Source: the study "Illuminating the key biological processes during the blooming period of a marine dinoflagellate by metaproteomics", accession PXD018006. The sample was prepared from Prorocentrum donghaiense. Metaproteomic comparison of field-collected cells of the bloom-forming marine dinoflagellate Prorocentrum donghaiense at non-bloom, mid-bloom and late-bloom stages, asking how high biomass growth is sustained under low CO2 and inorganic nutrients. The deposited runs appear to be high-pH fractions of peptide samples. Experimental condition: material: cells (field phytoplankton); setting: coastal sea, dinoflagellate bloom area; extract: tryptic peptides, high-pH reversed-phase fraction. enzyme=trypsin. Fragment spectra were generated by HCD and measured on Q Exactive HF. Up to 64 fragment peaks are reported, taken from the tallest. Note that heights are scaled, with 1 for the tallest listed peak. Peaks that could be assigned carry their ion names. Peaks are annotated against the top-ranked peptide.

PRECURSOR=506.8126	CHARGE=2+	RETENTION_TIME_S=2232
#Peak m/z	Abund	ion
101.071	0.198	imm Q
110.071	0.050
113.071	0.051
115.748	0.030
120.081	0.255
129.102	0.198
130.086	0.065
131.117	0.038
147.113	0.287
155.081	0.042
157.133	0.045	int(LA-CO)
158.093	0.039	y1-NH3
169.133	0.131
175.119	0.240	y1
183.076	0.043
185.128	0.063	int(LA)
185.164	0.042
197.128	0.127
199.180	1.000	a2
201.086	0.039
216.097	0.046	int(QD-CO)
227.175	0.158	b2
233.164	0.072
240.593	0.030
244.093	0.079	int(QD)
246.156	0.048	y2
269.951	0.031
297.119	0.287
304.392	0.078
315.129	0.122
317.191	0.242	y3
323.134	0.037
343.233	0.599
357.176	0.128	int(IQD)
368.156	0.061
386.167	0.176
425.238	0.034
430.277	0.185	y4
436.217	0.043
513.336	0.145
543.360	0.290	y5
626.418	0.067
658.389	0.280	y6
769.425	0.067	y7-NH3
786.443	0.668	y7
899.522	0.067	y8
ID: LIQDILAAR
Confidence: near certain
Modified residues: none
Molecular formula: C45H81N13O13
Calculated mass: 1011.6077 Da
Precursor error: +2.9 ppm
Backbone bonds with an ion: 8 of 8
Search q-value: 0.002